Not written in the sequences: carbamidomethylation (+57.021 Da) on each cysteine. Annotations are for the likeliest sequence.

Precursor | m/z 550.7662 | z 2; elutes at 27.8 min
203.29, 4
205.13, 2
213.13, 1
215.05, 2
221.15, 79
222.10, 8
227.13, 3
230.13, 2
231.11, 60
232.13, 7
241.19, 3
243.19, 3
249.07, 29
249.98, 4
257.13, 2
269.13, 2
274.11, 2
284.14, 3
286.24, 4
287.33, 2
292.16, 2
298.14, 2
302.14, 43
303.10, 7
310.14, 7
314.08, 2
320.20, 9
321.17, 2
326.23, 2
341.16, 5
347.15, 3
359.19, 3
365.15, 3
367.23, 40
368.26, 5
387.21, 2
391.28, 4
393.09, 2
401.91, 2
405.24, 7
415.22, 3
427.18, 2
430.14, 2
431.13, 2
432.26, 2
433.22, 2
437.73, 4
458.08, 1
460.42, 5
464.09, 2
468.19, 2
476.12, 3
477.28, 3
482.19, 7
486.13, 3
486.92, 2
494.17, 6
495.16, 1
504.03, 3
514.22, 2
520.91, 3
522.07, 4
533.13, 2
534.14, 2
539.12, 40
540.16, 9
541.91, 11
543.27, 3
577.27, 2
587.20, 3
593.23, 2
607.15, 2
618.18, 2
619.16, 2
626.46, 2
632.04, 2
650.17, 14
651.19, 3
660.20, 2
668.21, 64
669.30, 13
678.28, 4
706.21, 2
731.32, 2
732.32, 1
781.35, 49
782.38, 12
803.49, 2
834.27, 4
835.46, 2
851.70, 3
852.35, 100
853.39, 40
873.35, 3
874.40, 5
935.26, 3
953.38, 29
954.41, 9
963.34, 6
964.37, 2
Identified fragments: 310.14 = y_2 +YK, 367.23 = y_3 +G, 482.19 = y_4 +D, 539.12 = y_5 +G, 668.21 = y_6 +E, 781.35 = y_7 +I, 852.35 = y_8 +A, 953.38 = y_9 +T, 249.07 = b_2 +FT, 320.20 = b_3 +A, 954.41 = b_9, 650.17 = y_6-H2O, 834.27 = y_8-H2O, 231.11 = b_2-H2O, 302.14 = b_3-H2O, 415.22 = b_4-H2O, 221.15 = a_2, 405.24 = a_4, 541.91 = precursor-H2O^2, 368.26 = y_3 13C, 540.16 = y_5 13C, 669.30 = y_6 13C, 782.38 = y_7 13C, 835.46 = y_8-H2O 13C, 853.39 = y_8 13C
ID: FTAIEGDGYK
Certainty: very high, 99%
PTMs: none | Elemental formula: C50H73N11O17 | Calculated mass: 1099.5186 Da | Error: -0.7 ppm | Intensity explained: 77%

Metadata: The sample derives from Bacillus subtilis subsp. subtilis NCIB 3610 = ATCC 6051 = DSM 10. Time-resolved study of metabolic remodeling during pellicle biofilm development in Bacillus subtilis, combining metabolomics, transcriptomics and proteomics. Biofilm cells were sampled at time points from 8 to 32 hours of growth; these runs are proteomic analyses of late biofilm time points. Sample conditions: strain: NCIB 3610; material: pellicle biofilm cells; time: 32 h. Proteolysis was carried out with trypsin. Ion dissociation was performed by HCD. Low-resolution MS/MS; allow 0.5 m/z on fragment masses.